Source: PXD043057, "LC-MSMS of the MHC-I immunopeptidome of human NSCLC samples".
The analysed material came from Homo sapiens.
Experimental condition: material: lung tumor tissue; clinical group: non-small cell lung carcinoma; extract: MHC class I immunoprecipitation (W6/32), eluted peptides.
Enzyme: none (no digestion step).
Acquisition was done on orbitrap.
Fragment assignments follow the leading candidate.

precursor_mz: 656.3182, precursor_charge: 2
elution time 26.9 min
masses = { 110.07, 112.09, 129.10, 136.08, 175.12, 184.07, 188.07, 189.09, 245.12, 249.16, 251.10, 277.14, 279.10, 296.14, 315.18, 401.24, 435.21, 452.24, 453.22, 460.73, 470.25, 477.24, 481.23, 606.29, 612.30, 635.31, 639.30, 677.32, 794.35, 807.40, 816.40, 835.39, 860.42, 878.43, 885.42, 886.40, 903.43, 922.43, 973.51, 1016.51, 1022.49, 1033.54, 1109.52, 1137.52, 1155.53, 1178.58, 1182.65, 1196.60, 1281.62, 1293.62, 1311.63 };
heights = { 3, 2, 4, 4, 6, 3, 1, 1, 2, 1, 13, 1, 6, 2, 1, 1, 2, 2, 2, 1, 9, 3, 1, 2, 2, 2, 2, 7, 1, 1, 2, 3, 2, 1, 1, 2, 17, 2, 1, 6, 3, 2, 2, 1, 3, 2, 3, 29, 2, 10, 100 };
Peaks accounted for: 112.09 immonium R-NH3, 136.08 immonium Y, 175.12 y1+, 245.12 y2-NH3+, 251.10 a2+, 279.10 b2+, 315.18 int SRA, 460.73 y8++, 477.24 y4+, 606.29 y5+, 635.31 b5+, 677.32 y6+, 807.40 a7+, 816.40 y7-NH3+, 835.39 b7+, 903.43 y8-NH3+, 922.43 b8+, 1016.51 y9-NH3+, 1033.54 y9+, 1109.52 a10+, 1137.52 b10+, 1196.60 y10+, 1311.63 prec+
Assignment: DYISRAESQSR
How sure: confident
Molecular formula: C53H86N18O21; Monoisotopic mass: 1310.6215 Da; Matched intensity: 76%; Bonds covered: 8 of 10; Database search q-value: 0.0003